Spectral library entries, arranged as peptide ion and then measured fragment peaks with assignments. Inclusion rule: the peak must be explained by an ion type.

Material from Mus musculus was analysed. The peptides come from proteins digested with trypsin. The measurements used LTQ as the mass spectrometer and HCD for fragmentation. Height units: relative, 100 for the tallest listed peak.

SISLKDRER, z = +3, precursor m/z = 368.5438
m=158.092 h=1.2 = y1-17
m=173.128 h=82.6 = a2
m=175.119 h=10.9 = y1
m=201.123 h=8.1 = b2
m=230.635 h=9.8 = y3^2
m=286.150 h=1.5 = y2-18
m=304.161 h=3.0 = y2
m=343.682 h=3.1 = y5-17^2
m=352.195 h=5.8 = y5^2
m=400.227 h=1.3 = y6-17^2
m=408.737 h=6.8 = y6^2
m=443.247 h=3.1 = y7-18^2
m=443.739 h=7.6 = y7-17^2
m=452.253 h=100.0 = y7^2
m=460.262 h=3.7 = y3
m=508.796 h=2.9 = y8^2
m=558.261 h=4.5 = y4-17
m=686.354 h=6.6 = y5-17
Confidence in the match: 0.99

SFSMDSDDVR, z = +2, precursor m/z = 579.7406
m=158.092 h=3.8 = y1-17
m=175.119 h=12.5 = y1
m=191.085 h=7.9 = int. SM-28
m=207.112 h=100.0 = a2
m=215.102 h=1.5 = int. DV
m=219.079 h=2.7 = int. SM
m=235.107 h=21.1 = b2
m=257.161 h=1.6 = y2-17
m=274.187 h=49.1 = y2
m=294.145 h=1.4 = a3
m=304.129 h=8.9 = b3-18
m=322.139 h=9.2 = b3
m=334.106 h=1.9 = int. SMD
m=389.213 h=8.0 = y3
m=433.120 h=1.8 = int. DSDD
m=504.240 h=2.6 = y4
m=591.272 h=23.4 = y5
m=688.290 h=1.7 = y6-18
m=706.299 h=34.5 = y6
m=837.339 h=20.7 = y7
m=906.360 h=4.2 = y8-18
m=907.349 h=1.3 = y8-17
m=924.371 h=73.5 = y8
Confidence in the match: 0.99